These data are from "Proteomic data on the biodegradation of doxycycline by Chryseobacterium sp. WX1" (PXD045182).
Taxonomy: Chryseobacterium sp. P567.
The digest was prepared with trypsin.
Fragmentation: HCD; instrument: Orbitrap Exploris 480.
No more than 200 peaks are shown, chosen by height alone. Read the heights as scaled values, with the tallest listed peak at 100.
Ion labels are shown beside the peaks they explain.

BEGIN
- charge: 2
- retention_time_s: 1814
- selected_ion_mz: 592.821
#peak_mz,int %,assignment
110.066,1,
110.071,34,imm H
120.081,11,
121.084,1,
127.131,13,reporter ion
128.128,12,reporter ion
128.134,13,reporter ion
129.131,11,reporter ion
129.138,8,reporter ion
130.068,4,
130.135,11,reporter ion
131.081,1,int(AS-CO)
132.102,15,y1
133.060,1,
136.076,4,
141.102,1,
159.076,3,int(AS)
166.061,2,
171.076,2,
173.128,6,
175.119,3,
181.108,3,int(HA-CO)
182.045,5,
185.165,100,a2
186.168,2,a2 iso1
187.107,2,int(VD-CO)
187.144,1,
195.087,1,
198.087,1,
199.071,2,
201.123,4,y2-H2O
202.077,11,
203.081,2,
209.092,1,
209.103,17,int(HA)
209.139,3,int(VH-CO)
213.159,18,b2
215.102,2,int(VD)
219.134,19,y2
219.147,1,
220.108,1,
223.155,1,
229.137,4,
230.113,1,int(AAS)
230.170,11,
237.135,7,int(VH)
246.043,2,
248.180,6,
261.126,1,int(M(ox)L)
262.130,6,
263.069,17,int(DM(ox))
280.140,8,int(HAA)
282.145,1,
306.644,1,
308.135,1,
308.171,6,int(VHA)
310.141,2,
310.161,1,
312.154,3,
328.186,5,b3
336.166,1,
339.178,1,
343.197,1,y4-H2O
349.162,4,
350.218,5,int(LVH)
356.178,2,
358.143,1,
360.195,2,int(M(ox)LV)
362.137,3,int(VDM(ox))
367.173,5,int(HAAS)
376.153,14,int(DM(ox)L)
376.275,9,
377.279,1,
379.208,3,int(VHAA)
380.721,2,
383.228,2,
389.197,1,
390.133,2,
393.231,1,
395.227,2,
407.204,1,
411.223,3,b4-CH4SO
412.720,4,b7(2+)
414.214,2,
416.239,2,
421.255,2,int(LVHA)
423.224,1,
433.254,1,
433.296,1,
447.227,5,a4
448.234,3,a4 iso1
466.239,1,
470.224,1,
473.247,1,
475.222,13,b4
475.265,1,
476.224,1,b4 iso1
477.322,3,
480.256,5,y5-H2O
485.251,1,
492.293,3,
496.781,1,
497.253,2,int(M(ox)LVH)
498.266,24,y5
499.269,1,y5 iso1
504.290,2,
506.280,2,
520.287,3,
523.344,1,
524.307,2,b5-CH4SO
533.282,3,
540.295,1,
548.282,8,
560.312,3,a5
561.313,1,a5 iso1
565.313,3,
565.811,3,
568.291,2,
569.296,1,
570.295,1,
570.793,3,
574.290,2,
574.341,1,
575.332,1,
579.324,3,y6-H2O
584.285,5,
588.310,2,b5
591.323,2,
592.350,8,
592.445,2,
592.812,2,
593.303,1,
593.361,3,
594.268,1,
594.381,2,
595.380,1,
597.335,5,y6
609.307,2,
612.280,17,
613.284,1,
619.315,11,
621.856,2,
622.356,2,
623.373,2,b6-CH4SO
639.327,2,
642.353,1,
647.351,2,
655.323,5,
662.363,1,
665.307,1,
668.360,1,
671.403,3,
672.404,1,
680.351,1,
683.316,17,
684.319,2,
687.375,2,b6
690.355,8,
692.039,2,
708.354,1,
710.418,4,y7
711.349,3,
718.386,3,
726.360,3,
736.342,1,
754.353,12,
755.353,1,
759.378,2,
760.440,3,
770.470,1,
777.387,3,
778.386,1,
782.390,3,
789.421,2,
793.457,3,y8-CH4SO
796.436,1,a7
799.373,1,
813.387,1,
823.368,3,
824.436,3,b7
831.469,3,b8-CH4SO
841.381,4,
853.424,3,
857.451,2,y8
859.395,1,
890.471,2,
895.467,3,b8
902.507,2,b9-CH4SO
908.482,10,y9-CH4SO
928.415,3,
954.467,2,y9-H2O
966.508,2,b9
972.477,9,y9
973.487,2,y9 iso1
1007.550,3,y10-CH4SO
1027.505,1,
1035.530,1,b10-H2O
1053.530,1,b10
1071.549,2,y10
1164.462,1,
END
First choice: LVDM(ox)LVHAASL [0.99]
Elemental formula: C52H89N13O16S | Share of listed intensity explained: 58% | Backbone bonds with an ion: 10 of 10 | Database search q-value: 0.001 | Observed mass: 1183.627 Da | Order taken from the database: none